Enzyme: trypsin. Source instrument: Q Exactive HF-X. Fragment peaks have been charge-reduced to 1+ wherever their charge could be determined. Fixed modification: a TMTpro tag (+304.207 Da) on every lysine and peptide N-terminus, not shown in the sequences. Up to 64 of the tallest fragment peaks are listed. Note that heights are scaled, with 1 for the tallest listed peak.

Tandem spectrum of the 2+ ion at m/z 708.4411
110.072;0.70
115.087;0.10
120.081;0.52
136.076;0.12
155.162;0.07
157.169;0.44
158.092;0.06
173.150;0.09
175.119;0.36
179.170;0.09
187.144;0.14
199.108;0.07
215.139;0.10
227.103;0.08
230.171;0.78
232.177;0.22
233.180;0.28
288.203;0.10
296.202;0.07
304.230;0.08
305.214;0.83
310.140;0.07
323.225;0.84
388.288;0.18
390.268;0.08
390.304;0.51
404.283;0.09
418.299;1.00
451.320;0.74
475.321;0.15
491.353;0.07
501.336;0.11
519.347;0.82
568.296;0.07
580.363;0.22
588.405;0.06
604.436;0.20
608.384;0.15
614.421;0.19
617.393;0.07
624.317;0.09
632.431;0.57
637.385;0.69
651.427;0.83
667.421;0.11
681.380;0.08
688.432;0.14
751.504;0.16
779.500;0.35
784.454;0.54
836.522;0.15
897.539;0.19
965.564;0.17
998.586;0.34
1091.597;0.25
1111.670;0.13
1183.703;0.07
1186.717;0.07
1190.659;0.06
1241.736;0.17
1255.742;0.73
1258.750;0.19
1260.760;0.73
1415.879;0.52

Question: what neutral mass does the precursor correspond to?
M = (m/z − 1.00728) × 2 = 1414.868 Da.

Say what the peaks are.
* 451.320 = y1
* 580.363 = y2
* 637.385 = y3
* 784.454 = y4
* 897.539 = y5
* 998.586 = y6
* 418.299 = b1
* 519.347 = b2
* 632.431 = b3
* 779.500 = b4
* 836.522 = b5
* 965.564 = b6
* 501.336 = b2-H2O
* 614.421 = b3-H2O
* 390.304 = a1
* 491.353 = a2
* 604.436 = a3
* 751.504 = a4
* 1415.879 = prec
* 187.144 = internal TL-CO
* 215.139 = internal TL
* 120.081 = imm F
* 305.214 = cleaved tag

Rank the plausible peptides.
LTLFGEK [0.99]

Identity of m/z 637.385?
What appears at m/z 637.385 is y3, namely the last 3 residues (GEK), charge 1+.

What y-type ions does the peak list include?
y1, y2, y3, y4, y5 and y6.

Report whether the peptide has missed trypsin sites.
No.

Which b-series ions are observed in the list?
b1, b2, b3, b4, b5 and b6.